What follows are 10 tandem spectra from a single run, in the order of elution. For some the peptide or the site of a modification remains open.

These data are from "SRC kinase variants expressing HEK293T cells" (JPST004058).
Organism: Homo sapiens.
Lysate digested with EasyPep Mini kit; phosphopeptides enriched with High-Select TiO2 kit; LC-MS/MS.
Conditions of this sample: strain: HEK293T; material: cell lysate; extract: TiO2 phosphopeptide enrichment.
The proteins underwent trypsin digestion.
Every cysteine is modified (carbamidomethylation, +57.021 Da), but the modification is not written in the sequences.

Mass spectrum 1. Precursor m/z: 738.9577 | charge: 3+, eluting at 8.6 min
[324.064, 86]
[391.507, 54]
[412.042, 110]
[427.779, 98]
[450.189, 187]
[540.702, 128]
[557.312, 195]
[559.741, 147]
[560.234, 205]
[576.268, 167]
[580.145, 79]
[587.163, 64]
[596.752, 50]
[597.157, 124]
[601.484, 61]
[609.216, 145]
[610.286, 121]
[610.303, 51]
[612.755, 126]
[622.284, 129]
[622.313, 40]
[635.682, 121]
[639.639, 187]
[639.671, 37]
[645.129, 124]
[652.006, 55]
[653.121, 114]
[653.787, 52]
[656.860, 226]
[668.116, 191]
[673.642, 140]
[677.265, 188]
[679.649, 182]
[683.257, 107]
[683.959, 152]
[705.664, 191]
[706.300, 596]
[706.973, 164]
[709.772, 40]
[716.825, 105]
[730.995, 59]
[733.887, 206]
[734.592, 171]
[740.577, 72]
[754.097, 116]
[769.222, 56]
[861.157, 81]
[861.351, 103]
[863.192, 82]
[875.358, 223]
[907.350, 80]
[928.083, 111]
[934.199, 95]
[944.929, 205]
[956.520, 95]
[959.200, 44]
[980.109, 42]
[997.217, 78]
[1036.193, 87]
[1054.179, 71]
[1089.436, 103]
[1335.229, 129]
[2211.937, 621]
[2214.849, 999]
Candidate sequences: unidentified

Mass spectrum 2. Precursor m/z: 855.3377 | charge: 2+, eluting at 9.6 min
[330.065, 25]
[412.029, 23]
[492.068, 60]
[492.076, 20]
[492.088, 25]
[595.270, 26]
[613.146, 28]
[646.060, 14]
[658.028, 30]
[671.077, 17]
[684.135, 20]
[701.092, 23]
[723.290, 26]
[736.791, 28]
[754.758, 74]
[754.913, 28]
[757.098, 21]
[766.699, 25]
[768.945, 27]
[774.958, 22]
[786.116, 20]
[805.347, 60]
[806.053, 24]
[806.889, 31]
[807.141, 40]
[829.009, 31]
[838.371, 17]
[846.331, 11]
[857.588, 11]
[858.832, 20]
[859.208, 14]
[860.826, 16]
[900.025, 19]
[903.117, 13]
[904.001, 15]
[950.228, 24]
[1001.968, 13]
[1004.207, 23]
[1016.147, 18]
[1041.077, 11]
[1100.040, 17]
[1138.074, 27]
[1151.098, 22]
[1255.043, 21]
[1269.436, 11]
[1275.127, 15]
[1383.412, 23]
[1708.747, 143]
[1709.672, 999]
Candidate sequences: no peptide assigned

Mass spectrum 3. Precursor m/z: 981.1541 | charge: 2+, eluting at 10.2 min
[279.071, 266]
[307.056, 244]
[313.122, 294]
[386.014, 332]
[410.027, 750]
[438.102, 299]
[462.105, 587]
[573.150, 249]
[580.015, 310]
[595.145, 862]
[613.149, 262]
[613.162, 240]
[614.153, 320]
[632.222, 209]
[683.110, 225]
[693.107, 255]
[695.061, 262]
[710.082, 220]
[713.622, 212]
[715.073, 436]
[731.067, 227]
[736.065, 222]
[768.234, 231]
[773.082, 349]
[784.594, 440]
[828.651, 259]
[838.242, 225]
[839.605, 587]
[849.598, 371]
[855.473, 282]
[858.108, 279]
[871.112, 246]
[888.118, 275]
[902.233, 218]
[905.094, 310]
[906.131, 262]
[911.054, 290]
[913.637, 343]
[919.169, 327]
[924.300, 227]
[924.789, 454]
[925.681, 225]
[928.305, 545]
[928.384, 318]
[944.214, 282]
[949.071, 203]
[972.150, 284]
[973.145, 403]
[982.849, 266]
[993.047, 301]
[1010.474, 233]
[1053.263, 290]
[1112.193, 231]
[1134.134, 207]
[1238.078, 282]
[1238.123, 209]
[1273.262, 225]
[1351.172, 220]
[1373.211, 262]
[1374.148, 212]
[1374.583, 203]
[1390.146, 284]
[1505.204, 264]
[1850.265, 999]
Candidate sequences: unknown

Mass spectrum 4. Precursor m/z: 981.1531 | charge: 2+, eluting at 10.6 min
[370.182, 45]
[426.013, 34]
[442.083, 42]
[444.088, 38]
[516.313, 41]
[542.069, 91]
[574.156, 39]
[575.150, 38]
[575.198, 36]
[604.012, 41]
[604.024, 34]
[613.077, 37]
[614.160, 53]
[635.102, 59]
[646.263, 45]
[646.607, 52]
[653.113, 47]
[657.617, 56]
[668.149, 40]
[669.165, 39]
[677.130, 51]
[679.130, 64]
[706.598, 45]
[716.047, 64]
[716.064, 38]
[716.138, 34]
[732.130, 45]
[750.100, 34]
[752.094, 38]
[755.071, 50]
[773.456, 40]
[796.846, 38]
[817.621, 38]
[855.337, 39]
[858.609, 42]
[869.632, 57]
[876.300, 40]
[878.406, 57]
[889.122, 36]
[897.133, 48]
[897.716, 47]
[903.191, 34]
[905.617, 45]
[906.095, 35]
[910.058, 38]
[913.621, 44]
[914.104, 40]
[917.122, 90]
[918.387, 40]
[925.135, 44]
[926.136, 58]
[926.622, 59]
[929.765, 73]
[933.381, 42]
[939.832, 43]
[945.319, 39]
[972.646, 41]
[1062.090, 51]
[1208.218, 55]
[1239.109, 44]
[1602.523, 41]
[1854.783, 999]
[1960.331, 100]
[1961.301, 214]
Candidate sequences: unassigned

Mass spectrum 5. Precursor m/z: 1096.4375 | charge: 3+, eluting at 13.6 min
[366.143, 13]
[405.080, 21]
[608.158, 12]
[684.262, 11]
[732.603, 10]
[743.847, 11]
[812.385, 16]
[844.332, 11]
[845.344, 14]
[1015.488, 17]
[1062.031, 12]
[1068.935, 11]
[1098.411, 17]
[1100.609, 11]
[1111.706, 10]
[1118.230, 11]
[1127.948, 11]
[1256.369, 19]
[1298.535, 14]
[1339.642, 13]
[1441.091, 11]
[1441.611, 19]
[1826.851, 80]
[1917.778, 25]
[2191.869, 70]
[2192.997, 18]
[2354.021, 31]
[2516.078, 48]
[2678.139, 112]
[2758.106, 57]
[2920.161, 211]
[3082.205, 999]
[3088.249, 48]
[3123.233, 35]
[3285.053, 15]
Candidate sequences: unknown

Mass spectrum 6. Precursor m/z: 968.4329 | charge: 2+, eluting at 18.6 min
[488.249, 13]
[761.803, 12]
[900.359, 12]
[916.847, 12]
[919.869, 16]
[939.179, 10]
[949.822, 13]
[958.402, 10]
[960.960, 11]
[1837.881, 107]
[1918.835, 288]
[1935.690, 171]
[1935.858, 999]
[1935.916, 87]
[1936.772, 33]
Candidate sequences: no peptide assigned

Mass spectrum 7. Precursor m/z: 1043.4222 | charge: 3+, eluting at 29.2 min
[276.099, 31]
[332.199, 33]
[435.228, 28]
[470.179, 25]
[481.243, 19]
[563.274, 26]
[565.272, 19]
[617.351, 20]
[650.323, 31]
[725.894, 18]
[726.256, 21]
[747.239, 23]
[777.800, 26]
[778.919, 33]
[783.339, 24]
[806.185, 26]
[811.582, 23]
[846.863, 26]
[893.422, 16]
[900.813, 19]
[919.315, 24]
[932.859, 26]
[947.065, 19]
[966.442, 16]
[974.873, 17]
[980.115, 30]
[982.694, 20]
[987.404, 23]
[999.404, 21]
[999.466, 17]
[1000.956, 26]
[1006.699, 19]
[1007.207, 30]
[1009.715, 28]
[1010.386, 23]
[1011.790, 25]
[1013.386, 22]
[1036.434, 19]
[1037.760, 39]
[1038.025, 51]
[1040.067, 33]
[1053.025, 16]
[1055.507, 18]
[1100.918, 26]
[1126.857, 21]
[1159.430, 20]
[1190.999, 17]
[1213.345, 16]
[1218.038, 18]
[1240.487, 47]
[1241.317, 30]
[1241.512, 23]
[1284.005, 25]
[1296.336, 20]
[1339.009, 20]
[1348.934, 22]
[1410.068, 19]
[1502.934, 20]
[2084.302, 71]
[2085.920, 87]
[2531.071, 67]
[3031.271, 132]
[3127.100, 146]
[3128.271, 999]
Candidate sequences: no confident match

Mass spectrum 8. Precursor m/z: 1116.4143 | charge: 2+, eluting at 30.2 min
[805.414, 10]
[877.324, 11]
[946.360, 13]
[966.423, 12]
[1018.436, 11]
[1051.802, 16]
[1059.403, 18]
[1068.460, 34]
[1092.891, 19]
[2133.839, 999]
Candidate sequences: unassigned

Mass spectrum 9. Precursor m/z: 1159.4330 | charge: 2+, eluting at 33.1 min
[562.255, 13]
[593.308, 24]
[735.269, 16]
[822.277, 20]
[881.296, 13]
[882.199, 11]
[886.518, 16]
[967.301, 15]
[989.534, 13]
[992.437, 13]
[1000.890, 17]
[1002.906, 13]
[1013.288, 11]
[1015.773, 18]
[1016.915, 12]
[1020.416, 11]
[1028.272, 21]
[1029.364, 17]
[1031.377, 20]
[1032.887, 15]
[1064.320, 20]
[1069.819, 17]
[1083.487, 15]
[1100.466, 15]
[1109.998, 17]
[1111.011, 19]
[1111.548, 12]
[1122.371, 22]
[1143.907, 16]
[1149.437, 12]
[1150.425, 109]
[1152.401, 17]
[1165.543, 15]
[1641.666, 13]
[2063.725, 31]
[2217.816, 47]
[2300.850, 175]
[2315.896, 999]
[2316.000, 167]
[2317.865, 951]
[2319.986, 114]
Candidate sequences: no reliable match

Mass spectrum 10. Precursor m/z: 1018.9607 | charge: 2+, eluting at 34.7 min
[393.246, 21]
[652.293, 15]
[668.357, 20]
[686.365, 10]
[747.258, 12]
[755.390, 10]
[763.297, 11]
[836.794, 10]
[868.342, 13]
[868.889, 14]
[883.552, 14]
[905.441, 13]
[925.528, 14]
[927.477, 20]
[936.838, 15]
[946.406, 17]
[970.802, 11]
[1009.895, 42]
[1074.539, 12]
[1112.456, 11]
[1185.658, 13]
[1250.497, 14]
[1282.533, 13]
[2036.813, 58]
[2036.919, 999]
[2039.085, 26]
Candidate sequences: {"VDEGSMASFSVGDSQHLDR": "low"}
Marked peaks: y5 at 668.357, y6 at 755.390, b13 at 1282.533